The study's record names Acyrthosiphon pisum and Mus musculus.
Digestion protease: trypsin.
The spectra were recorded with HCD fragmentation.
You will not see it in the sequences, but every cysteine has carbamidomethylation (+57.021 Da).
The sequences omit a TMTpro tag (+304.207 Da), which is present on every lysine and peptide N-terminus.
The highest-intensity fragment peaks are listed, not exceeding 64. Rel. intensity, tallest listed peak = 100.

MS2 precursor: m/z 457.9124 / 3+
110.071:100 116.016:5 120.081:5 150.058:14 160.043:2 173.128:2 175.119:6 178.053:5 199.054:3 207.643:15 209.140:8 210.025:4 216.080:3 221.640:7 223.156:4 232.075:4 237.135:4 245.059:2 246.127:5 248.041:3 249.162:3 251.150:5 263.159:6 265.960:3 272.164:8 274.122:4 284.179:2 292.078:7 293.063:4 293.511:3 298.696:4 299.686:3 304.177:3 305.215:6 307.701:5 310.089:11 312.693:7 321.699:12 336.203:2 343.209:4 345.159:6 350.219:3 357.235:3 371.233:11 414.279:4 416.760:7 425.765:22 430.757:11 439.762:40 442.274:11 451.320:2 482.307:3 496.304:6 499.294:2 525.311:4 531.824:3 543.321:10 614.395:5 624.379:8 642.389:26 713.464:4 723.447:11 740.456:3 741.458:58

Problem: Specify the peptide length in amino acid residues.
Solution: 9 residues.

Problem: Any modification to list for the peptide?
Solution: No.

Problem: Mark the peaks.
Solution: 110.071 immonium H, 150.058 y1+, 209.140 internal-VH-CO, 221.640 b1++, 223.156 internal-HL-CO, 232.075 internal-AC, 237.135 internal-VH, 251.150 internal-HL, 263.159 b2-H2O++, 272.164 b2++, 292.078 y2-H2O+, 305.215 whole tag, 310.089 y2+, 312.693 b3-H2O++, 321.699 b3++, 336.203 internal-VVH, 345.159 internal-LAC, 350.219 internal-VHL, 371.233 b4++, 414.279 a1+, 430.757 b5-H2O++, 439.762 b5++, 442.274 b1+, 496.304 b6++, 525.311 b2-H2O+, 531.824 b7++, 543.321 b2+, 614.395 a3+, 624.379 b3-H2O+, 642.389 b3+, 713.464 a4+, 723.447 b4-H2O+, 741.458 b4+

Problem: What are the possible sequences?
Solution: HTVVHLACM, firm, 99%

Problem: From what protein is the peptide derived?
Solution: Very-long-chain enoyl-CoA reductase (Tecr, Q9CY27, Mus musculus), residues 124 to 132.

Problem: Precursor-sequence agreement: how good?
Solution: Calculation gives m/z 457.9114, hence an error of +2.2 ppm.

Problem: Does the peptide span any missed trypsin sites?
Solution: None present.

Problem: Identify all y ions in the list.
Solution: y1 and y2.